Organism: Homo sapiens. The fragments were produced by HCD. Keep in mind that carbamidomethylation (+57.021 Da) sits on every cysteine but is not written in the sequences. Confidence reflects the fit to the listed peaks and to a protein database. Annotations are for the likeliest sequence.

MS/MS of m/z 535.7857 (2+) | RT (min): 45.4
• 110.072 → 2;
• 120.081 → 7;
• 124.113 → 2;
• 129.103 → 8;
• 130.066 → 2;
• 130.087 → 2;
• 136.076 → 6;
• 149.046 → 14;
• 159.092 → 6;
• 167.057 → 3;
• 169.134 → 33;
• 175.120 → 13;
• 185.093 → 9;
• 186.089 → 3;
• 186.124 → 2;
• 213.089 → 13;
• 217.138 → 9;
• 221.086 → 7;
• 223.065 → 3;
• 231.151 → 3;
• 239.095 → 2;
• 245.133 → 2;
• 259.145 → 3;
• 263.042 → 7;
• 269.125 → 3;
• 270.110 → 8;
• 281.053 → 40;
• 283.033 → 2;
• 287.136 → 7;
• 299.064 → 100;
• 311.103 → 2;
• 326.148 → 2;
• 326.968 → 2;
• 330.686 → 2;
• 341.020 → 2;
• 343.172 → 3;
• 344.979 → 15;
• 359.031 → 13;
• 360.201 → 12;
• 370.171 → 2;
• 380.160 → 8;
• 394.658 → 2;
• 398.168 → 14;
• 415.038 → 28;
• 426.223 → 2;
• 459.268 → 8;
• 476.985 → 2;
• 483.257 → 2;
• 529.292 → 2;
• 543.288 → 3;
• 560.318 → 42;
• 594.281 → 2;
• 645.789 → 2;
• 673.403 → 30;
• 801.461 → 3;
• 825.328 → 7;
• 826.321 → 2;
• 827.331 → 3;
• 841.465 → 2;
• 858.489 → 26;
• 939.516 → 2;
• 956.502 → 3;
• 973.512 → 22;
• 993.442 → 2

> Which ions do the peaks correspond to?
175.120 is y1; 360.201 is y3; 459.268 is y4; 560.318 is y5; 673.403 is y6; 801.461 is y7; 858.489 is y8; 973.512 is y9; 213.089 is b2; 270.110 is b3; 398.168 is b4; 343.172 is y3-17; 543.288 is y5-17; 841.465 is y8-17; 380.160 is b4-18; 185.093 is a2

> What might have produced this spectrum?
PDGQITVGQR
Estimated confidence: high

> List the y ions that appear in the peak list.
y1, y3, y4, y5, y6, y7, y8 and y9.

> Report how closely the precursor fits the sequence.
The theoretical m/z is 535.7831, which gives an error of +4.9 ppm.

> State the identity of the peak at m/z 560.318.
The signal at m/z 560.318 corresponds to y5, namely the last 5 residues (TVGQR), charge 1+.

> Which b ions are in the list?
b2, b3 and b4.